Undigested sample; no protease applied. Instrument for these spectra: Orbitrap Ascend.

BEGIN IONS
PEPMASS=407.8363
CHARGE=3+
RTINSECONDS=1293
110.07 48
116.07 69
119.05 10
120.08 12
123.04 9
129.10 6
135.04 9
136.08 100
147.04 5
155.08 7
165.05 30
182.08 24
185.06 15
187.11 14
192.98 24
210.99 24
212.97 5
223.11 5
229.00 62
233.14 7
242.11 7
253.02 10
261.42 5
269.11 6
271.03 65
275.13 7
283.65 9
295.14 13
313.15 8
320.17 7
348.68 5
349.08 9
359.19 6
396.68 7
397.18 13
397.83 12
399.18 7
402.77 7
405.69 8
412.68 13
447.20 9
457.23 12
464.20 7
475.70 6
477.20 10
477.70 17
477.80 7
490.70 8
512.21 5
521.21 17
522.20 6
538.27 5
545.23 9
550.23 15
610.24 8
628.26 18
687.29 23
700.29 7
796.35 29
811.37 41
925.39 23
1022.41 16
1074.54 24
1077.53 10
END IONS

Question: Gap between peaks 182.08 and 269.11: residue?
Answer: Delta = 87.03; match: serine (S) (residue mass 87.03).

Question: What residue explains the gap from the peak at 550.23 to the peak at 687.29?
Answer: They sit 137.06 apart, and that matches histidine (H) (residue mass 137.06).

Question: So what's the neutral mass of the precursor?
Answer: 1220.487 Da, the result of (m/z minus 1.00728) times 3.

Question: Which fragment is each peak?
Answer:
- y_1+ +Y, 182.08
- y_2+ +S, 269.11
- b_4+, 550.23
- b_5+ +H, 687.29
- b_6++ +H, 412.68
- b_7++ +E, 477.20
- y_6-H2O++, 405.69
- b_8-H2O+, 1022.41
- int YRH, 457.23
- imm. H, 110.07
- imm. Y, 136.08

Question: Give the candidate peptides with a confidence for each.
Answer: DDYRHHESY (confidence 99%)